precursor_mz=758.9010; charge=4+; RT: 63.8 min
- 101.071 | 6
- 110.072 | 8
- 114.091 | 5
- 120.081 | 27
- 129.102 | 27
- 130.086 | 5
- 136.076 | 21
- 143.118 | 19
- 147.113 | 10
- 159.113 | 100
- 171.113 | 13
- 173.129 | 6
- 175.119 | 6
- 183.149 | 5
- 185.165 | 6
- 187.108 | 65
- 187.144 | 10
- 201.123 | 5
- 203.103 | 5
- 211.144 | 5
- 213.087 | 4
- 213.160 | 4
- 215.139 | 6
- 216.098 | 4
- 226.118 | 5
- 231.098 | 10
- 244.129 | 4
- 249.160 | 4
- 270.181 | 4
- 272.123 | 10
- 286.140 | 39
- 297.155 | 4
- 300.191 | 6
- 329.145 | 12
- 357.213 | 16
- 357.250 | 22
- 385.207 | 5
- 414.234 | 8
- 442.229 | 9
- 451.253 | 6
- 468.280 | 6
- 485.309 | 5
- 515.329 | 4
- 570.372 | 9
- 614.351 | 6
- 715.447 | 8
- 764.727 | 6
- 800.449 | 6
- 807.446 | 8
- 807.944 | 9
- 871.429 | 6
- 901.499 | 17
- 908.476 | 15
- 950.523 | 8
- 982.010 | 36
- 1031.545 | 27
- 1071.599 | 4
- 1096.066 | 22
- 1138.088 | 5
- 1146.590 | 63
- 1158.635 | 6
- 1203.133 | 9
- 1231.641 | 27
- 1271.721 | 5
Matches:
#1 SVLGDVGITEVFSDRADLSGITK[+58.0055]EQPLK 75%
Neutral mass: 3031.575 Da
Peak identities:
101.071 immonium Q
120.081 immonium F
129.102 y1-H2O
130.086 y1-NH3
143.118 internal LG-CO
147.113 y1
159.113 a2
171.113 internal LG
173.129 internal LS-CO
183.149 internal PL-CO
185.165 internal VL-CO
187.108 b2
187.144 internal IT-CO
201.123 internal LS
203.103 internal TE-CO
211.144 internal PL
213.087 internal TE-H2O
213.160 internal VL
215.139 internal IT
226.118 internal QP
231.098 internal TE
270.181 internal VLG
272.123 internal GDV
286.140 internal LGD
300.191 b3
329.145 internal GDVG
357.213 b4
357.250 y3
385.207 internal VLGD
451.253 y7²⁺
468.280 y4-NH3
485.309 y4
614.351 y5
764.727 y20³⁺
800.449 y6
807.446 y14²⁺
807.944 y14²⁺+i
901.499 y7
908.476 y16²⁺
982.010 y17²⁺
1031.545 y18²⁺
1071.599 y9
1096.066 y19²⁺
1146.590 y20²⁺
1158.635 y10
1203.133 y21²⁺
1231.641 y22²⁺
1271.721 y11

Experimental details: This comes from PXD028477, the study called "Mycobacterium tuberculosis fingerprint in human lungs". Species listed for the study: Homo sapiens and Mycobacterium tuberculosis H37Rv. Sample conditions: material: exhaled breath condensate; extract: total protein, trypsin digest. Cleaved with trypsin. The instrument in this experiment was Q Exactive HF-X.